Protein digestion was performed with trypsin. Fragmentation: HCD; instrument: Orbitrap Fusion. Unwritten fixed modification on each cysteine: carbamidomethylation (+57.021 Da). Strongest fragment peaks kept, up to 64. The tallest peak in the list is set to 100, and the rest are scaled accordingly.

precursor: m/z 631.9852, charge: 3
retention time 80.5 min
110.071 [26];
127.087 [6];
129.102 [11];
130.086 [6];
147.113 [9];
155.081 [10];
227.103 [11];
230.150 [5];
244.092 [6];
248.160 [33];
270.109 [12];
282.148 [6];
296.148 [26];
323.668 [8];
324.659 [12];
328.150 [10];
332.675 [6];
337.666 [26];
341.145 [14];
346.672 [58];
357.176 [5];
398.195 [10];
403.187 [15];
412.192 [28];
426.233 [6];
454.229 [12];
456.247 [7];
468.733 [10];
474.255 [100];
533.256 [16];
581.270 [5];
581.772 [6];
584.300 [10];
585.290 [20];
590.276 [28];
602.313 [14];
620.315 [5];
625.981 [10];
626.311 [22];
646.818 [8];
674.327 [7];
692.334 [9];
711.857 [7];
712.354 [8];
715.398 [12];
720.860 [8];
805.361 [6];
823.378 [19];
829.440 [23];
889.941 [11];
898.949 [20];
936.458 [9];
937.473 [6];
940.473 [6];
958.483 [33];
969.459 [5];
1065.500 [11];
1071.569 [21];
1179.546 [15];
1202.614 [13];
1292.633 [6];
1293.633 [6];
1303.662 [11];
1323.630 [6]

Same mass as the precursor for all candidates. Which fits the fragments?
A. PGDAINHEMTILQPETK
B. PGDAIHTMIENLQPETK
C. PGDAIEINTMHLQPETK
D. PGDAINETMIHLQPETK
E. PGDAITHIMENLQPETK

Answer: B (PGDAIHTMIENLQPETK).

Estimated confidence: 99%
Ions assigned:
| m/z | ion |
|---|---|
| 474.255 | y4 |
| 346.672 | b7^2 |
| 248.160 | y2 |
| 958.483 | y8 |
| 590.276 | b11^2 |
| 412.192 | b8^2 |
| 296.148 | b6^2 |
| 337.666 | b7-H2O^2 |
| 110.071 | immonium H |
| 829.440 | y7 |
| 626.311 | p-NH3^3 |
| 1071.569 | y9 |
| 585.290 | y5-NH3 |
| 898.949 | y16^2 |
| 823.378 | b8 |
| 533.256 | b10^2 |
| 1179.546 | b11 |
| 403.187 | b8-H2O^2 |
| 341.145 | b4 |
| 602.313 | y5 |
| 1202.614 | y10 |
| 715.398 | y6 |
| 454.229 | b5 |
| 270.109 | b3 |
| 1065.500 | b10 |
| 1303.662 | y11 |
| 227.103 | internal-PE |
| 889.941 | y16-H2O^2 |
| 129.102 | y1-H2O |
| 468.733 | b9^2 |
| 155.081 | b2 |
| 584.300 | y5-H2O |
| 625.981 | p-H2O^3 |
| 328.150 | internal-PET |
| 936.458 | b9 |
| 147.113 | y1 |
| 692.334 | b7 |
| 646.818 | b12^2 |
| 720.860 | y12^2 |
| 712.354 | y12-NH3^2 |
| 674.327 | b7-H2O |
| 456.247 | y4-H2O |
| 711.857 | y12-H2O^2 |
| 940.473 | y8-H2O |
| 805.361 | b8-H2O |
| 127.087 | a2 |
| 244.092 | internal-EN |
| 130.086 | y1-NH3 |
| 1293.633 | b12 iso1 |
| 426.233 | a5 |
| 1292.633 | b12 |
| 581.772 | b11-H2O^2 iso1 |
| 230.150 | y2-H2O |
| 357.176 | internal-IEN |
| 581.270 | b11-H2O^2 |